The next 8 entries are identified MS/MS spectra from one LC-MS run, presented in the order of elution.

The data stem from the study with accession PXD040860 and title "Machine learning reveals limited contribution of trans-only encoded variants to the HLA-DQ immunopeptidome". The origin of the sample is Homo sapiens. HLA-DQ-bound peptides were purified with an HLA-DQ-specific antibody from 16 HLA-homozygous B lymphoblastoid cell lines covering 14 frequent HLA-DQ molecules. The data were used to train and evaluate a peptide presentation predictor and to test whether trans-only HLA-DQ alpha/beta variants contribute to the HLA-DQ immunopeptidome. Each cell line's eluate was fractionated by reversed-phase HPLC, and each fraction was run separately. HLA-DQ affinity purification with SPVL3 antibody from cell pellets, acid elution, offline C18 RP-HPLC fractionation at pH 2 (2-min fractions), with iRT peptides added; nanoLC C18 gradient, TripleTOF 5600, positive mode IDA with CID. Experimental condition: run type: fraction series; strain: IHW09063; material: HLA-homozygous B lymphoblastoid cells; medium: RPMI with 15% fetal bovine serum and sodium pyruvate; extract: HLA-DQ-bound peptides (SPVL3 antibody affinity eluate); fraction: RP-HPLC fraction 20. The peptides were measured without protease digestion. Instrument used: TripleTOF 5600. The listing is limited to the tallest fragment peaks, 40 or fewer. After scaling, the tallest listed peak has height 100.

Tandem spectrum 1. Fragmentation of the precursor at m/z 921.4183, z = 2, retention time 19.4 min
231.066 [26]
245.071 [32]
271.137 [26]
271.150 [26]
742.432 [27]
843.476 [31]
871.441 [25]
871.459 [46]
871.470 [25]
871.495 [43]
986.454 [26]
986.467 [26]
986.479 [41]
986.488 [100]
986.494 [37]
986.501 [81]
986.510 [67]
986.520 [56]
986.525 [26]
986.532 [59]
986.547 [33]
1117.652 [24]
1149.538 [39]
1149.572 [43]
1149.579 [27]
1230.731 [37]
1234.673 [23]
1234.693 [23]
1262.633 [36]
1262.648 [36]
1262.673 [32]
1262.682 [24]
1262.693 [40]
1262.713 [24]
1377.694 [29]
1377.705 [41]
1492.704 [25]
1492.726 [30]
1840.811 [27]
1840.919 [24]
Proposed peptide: VRTLSNAEDYLDDEDS
Assignment confidence: good, 90%
Peak identities:
231.066 [26] [?]
245.071 [32] [?]
271.137 [26] [?]
271.150 [26] [?]
742.432 [27] [b(7)]
843.476 [31] [a(8)]
871.441 [25] [?]
871.459 [46] [b(8)]
871.470 [25] [?]
871.495 [43] [?]
986.454 [26] [?]
986.467 [26] [?]
986.479 [41] [?]
986.488 [100] [b(9)]
986.494 [37] [?]
986.501 [81] [?]
986.510 [67] [?]
986.520 [56] [?]
986.525 [26] [?]
986.532 [59] [?]
986.547 [33] [?]
1117.652 [24] [?]
1149.538 [39] [b(10)]
1149.572 [43] [?]
1149.579 [27] [?]
1230.731 [37] [?]
1234.673 [23] [?]
1234.693 [23] [?]
1262.633 [36] [b(11)]
1262.648 [36] [?]
1262.673 [32] [?]
1262.682 [24] [?]
1262.693 [40] [?]
1262.713 [24] [?]
1377.694 [29] [b(12)]
1377.705 [41] [?]
1492.704 [25] [b(13)]
1492.726 [30] [?]
1840.811 [27] [?]
1840.919 [24] [?]

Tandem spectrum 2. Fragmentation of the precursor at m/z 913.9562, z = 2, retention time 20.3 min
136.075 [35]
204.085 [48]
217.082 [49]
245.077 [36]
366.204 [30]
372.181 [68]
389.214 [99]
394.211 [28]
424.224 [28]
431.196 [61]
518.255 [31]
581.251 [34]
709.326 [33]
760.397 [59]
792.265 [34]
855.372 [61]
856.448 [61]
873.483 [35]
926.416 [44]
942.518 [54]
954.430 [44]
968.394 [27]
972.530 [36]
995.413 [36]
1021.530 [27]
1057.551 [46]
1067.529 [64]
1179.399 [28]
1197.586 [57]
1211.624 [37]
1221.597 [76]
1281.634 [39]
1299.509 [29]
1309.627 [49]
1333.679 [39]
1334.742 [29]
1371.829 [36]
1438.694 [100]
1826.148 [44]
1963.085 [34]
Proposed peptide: [Gln->pyro-Glu]-QSRENQEVILEEVRD
Assignment confidence: good, 90%
Peak identities:
136.075 [35] [?]
204.085 [48] [?]
217.082 [49] [?]
245.077 [36] [?]
366.204 [30] [?]
372.181 [68] [y(3)-NH3]
389.214 [99] [y(3)]
394.211 [28] [?]
424.224 [28] [?]
431.196 [61] [?]
518.255 [31] [y(4)]
581.251 [34] [b(5)-NH3]
709.326 [33] [?]
760.397 [59] [y(6)]
792.265 [34] [?]
855.372 [61] [b(7)]
856.448 [61] [y(7)-NH3]
873.483 [35] [y(7)]
926.416 [44] [?]
942.518 [54] [?]
954.430 [44] [b(8)]
968.394 [27] [?]
972.530 [36] [y(8)]
995.413 [36] [?]
1021.530 [27] [?]
1057.551 [46] [?]
1067.529 [64] [b(9)]
1179.399 [28] [?]
1197.586 [57] [?]
1211.624 [37] [y(10)-H2O]
1221.597 [76] [?]
1281.634 [39] [a(11)]
1299.509 [29] [?]
1309.627 [49] [b(11)]
1333.679 [39] [?]
1334.742 [29] [?]
1371.829 [36] [?]
1438.694 [100] [b(12)]
1826.148 [44] [?]
1963.085 [34] [?]

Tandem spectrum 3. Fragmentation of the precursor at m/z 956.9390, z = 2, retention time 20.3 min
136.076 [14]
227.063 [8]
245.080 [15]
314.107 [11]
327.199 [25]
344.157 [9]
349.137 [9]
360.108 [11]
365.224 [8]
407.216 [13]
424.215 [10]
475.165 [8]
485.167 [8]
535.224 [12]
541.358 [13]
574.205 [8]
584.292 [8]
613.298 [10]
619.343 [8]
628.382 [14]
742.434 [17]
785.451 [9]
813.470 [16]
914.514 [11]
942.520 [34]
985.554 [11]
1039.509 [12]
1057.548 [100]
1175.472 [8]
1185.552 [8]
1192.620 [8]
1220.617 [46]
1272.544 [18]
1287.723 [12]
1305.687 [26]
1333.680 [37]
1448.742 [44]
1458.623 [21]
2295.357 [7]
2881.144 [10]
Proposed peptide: AVRTLSNAEDYLDDEDS
Assignment confidence: firm, 99%
Peak identities:
136.076 [14] [Y immonium]
227.063 [8] [?]
245.080 [15] [int(ED)]
314.107 [11] [?]
327.199 [25] [?]
344.157 [9] [int(LDD)]
349.137 [9] [?]
360.108 [11] [int(DDE)]
365.224 [8] [?]
407.216 [13] [?]
424.215 [10] [?]
475.165 [8] [?]
485.167 [8] [?]
535.224 [12] [?]
541.358 [13] [b(5)]
574.205 [8] [?]
584.292 [8] [?]
613.298 [10] [?]
619.343 [8] [?]
628.382 [14] [b(6)]
742.434 [17] [b(7)]
785.451 [9] [?]
813.470 [16] [b(8)]
914.514 [11] [a(9)]
942.520 [34] [b(9)]
985.554 [11] [?]
1039.509 [12] [?]
1057.548 [100] [b(10)]
1175.472 [8] [?]
1185.552 [8] [?]
1192.620 [8] [a(11)]
1220.617 [46] [b(11)]
1272.544 [18] [?]
1287.723 [12] [?]
1305.687 [26] [?]
1333.680 [37] [b(12)]
1448.742 [44] [b(13)]
1458.623 [21] [?]
2295.357 [7] [?]
2881.144 [10] [?]

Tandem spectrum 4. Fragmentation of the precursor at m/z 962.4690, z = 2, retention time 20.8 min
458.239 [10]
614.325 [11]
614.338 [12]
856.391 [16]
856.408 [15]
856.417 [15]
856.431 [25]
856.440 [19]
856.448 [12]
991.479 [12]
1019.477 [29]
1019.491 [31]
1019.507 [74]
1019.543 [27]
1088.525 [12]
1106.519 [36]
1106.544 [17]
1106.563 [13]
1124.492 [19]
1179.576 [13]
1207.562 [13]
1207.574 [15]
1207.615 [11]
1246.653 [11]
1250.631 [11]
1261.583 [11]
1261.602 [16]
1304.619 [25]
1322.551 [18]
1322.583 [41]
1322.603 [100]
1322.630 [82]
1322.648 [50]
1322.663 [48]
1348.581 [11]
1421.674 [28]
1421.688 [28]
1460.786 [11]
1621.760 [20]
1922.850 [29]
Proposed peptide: [Acetyl]-SSQIRQNYSTDVEAAVN
Assignment confidence: firm, 99%
Peak identities:
458.239 [10] [?]
614.325 [11] [b(5)]
614.338 [12] [?]
856.391 [16] [?]
856.408 [15] [?]
856.417 [15] [?]
856.431 [25] [b(7)]
856.440 [19] [?]
856.448 [12] [?]
991.479 [12] [?]
1019.477 [29] [?]
1019.491 [31] [b(8)]
1019.507 [74] [?]
1019.543 [27] [?]
1088.525 [12] [b(9)-H2O]
1106.519 [36] [b(9)]
1106.544 [17] [?]
1106.563 [13] [?]
1124.492 [19] [?]
1179.576 [13] [a(10)]
1207.562 [13] [?]
1207.574 [15] [b(10)]
1207.615 [11] [?]
1246.653 [11] [?]
1250.631 [11] [?]
1261.583 [11] [?]
1261.602 [16] [?]
1304.619 [25] [b(11)-H2O]
1322.551 [18] [?]
1322.583 [41] [?]
1322.603 [100] [b(11)]
1322.630 [82] [?]
1322.648 [50] [?]
1322.663 [48] [?]
1348.581 [11] [?]
1421.674 [28] [b(12)]
1421.688 [28] [?]
1460.786 [11] [?]
1621.760 [20] [b(14)]
1922.850 [29] [?]

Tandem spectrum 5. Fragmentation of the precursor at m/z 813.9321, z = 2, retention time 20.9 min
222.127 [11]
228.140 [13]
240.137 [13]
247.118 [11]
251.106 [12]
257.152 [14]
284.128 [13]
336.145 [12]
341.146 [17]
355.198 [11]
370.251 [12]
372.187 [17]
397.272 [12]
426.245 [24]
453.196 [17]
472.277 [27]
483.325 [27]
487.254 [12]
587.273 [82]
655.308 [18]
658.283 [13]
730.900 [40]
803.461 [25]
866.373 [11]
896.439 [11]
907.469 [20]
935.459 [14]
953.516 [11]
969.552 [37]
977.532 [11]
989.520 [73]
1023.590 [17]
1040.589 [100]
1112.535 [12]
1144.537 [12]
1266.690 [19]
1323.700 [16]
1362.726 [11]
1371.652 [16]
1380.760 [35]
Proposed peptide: KQLISGNLDAPEGGLD
Assignment confidence: firm, 99%
Peak identities:
222.127 [11] [?]
228.140 [13] [int(NL)]
240.137 [13] [b(2)-NH3]
247.118 [11] [?]
251.106 [12] [?]
257.152 [14] [?]
284.128 [13] [int(DAP)]
336.145 [12] [?]
341.146 [17] [int(PEGG)]
355.198 [11] [?]
370.251 [12] [b(3)]
372.187 [17] [int(ISGN)]
397.272 [12] [?]
426.245 [24] [?]
453.196 [17] [?]
472.277 [27] [?]
483.325 [27] [b(4)]
487.254 [12] [?]
587.273 [82] [y(6)]
655.308 [18] [?]
658.283 [13] [?]
730.900 [40] [?]
803.461 [25] [?]
866.373 [11] [?]
896.439 [11] [?]
907.469 [20] [?]
935.459 [14] [?]
953.516 [11] [?]
969.552 [37] [b(9)]
977.532 [11] [?]
989.520 [73] [?]
1023.590 [17] [b(10)-NH3]
1040.589 [100] [b(10)]
1112.535 [12] [?]
1144.537 [12] [y(12)]
1266.690 [19] [b(12)]
1323.700 [16] [b(13)]
1362.726 [11] [b(14)-H2O]
1371.652 [16] [?]
1380.760 [35] [b(14)]

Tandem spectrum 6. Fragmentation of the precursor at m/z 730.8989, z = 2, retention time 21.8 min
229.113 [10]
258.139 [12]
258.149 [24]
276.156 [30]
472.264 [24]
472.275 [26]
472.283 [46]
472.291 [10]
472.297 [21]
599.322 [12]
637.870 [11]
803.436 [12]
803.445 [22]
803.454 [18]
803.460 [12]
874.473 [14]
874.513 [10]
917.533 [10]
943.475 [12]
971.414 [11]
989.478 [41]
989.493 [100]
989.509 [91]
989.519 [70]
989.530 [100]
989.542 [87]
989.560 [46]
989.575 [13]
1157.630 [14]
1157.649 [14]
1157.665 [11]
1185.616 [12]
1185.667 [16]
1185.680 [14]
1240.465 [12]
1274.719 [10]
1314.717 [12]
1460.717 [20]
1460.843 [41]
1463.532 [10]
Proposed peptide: ADLFRGTLDPVEK
Assignment confidence: good, 90%
Peak identities:
229.113 [10] [?]
258.139 [12] [?]
258.149 [24] [y(2)-H2O]
276.156 [30] [y(2)]
472.264 [24] [?]
472.275 [26] [y(4)]
472.283 [46] [?]
472.291 [10] [?]
472.297 [21] [?]
599.322 [12] [?]
637.870 [11] [y(11)++]
803.436 [12] [?]
803.445 [22] [?]
803.454 [18] [?]
803.460 [12] [?]
874.473 [14] [b(8)]
874.513 [10] [?]
917.533 [10] [?]
943.475 [12] [?]
971.414 [11] [?]
989.478 [41] [?]
989.493 [100] [?]
989.509 [91] [b(9)]
989.519 [70] [?]
989.530 [100] [?]
989.542 [87] [?]
989.560 [46] [?]
989.575 [13] [?]
1157.630 [14] [a(11)]
1157.649 [14] [?]
1157.665 [11] [?]
1185.616 [12] [b(11)]
1185.667 [16] [?]
1185.680 [14] [?]
1240.465 [12] [?]
1274.719 [10] [y(11)]
1314.717 [12] [b(12)]
1460.717 [20] [?]
1460.843 [41] [?]
1463.532 [10] [?]

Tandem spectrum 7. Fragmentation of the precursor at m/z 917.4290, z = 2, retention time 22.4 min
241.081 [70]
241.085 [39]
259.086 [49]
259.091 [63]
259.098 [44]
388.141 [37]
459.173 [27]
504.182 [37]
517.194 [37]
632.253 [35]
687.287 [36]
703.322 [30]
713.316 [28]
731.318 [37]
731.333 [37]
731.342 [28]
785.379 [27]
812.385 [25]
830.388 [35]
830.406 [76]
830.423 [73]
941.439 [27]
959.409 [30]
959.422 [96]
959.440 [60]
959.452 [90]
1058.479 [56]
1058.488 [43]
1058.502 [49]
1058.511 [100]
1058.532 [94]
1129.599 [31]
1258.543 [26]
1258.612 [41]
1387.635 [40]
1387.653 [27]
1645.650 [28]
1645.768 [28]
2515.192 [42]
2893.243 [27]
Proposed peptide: DGSEDKVVEVAEEEEVA
Assignment confidence: firm, 99%
Peak identities:
241.081 [70] [?]
241.085 [39] [?]
259.086 [49] [?]
259.091 [63] [?]
259.098 [44] [?]
388.141 [37] [int(EEE)]
459.173 [27] [int(AEEE)]
504.182 [37] [?]
517.194 [37] [?]
632.253 [35] [b(6)]
687.287 [36] [y(6)-H2O]
703.322 [30] [a(7)]
713.316 [28] [b(7)-H2O]
731.318 [37] [b(7)]
731.333 [37] [?]
731.342 [28] [?]
785.379 [27] [?]
812.385 [25] [b(8)-H2O]
830.388 [35] [b(8)]
830.406 [76] [?]
830.423 [73] [?]
941.439 [27] [b(9)-H2O]
959.409 [30] [?]
959.422 [96] [?]
959.440 [60] [b(9)]
959.452 [90] [?]
1058.479 [56] [?]
1058.488 [43] [?]
1058.502 [49] [b(10)]
1058.511 [100] [?]
1058.532 [94] [?]
1129.599 [31] [?]
1258.543 [26] [?]
1258.612 [41] [b(12)]
1387.635 [40] [b(13)]
1387.653 [27] [?]
1645.650 [28] [b(15)]
1645.768 [28] [?]
2515.192 [42] [?]
2893.243 [27] [?]

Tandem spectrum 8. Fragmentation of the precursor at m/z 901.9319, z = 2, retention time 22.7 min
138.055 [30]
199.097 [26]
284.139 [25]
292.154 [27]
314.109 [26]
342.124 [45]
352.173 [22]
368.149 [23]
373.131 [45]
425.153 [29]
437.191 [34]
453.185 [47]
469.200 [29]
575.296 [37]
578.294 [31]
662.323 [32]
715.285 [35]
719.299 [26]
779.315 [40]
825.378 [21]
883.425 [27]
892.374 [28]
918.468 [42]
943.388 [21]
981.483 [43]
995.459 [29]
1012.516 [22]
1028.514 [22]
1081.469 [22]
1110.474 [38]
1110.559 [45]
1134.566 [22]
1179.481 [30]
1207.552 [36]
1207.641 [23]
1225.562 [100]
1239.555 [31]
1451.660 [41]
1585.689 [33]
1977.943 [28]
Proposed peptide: DPYKASYGVEDPEYAV
Assignment confidence: good, 90%
Peak identities:
138.055 [30] [?]
199.097 [26] [?]
284.139 [25] [?]
292.154 [27] [?]
314.109 [26] [?]
342.124 [45] [?]
352.173 [22] [?]
368.149 [23] [?]
373.131 [45] [?]
425.153 [29] [?]
437.191 [34] [?]
453.185 [47] [?]
469.200 [29] [?]
575.296 [37] [b(5)]
578.294 [31] [y(5)]
662.323 [32] [b(6)]
715.285 [35] [?]
719.299 [26] [?]
779.315 [40] [?]
825.378 [21] [b(7)]
883.425 [27] [?]
892.374 [28] [?]
918.468 [42] [?]
943.388 [21] [?]
981.483 [43] [b(9)]
995.459 [29] [?]
1012.516 [22] [?]
1028.514 [22] [?]
1081.469 [22] [?]
1110.474 [38] [?]
1110.559 [45] [b(10)]
1134.566 [22] [?]
1179.481 [30] [?]
1207.552 [36] [b(11)-H2O]
1207.641 [23] [?]
1225.562 [100] [b(11)]
1239.555 [31] [?]
1451.660 [41] [b(13)]
1585.689 [33] [?]
1977.943 [28] [?]